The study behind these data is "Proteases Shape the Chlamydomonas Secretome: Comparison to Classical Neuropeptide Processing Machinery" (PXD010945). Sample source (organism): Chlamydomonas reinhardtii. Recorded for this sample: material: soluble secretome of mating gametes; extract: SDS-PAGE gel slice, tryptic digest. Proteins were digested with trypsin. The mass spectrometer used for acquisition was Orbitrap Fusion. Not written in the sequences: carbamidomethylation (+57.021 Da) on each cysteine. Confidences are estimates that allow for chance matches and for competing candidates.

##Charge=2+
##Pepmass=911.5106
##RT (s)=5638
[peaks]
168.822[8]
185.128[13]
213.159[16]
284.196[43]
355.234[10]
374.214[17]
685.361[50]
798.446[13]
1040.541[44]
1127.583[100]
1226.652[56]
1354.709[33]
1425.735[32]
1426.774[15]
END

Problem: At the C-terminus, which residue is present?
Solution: Arginine, symbol R.

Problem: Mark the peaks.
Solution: 374.21: y3 | 685.36: y6 | 798.45: y7 | 1040.54: y10 | 1127.58: y11 | 1226.65: y12 | 1354.71: y13 | 1425.74: y14 | 213.16: b2 | 284.20: b3 | 185.13: internal AL | 355.23: internal VALA

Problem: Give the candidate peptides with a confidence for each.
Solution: LVALAQVSGGQLPVDQAR (confident, 99%)